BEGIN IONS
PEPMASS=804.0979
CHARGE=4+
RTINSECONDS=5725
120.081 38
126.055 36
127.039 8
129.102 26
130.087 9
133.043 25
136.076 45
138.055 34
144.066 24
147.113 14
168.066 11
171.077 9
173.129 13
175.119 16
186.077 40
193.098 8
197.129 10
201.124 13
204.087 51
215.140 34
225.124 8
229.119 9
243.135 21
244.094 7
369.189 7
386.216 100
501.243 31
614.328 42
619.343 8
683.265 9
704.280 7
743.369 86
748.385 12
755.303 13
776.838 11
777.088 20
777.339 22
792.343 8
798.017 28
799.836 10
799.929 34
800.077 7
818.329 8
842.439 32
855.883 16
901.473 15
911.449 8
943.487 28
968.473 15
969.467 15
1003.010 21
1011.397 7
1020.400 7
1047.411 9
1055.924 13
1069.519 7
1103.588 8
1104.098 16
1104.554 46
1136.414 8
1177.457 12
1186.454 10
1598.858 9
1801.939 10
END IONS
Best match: ELFC(cam)N(deam)GKPDC(cam)KDESDENAC(cam)TVELDPNR
Confidence: leaning, 65%
Also possible: ELFC(cam)NGKPDC(cam)KDESDEN(deam)AC(cam)TVELDPNR (doubtful, 10%)
Same sequence; the site is what is uncertain.
Labelled peaks (top candidate): 120.081 immonium F, 133.043 immonium C(cam), 173.129 internal-TV-CO, 175.119 y1, 201.124 internal-TV, 215.140 a2, 225.124 b2-H2O, 229.119 internal-VE, 243.135 b2, 244.094 internal-EN, 369.189 y3-NH3, 386.216 y3, 501.243 y4, 614.328 y5, 704.280 b18^3, 743.369 y6, 799.836 prec-NH3^4, 842.439 y7, 943.487 y8, 1011.397 b17-H2O^2, 1020.400 b17^2, 1047.411 b18-NH3^2, 1055.924 b18^2, 1177.457 b20-H2O^2, 1186.454 b20^2

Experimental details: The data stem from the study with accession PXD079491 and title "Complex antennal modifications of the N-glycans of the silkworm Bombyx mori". The biological material was derived from Bombyx mori. Conditions of this sample: extract: HILIC glycopeptide enrichment, trypsin in-solution digest. The sample was digested using trypsin. The instrument was Q Exactive HF, and the fragmentation method was HCD.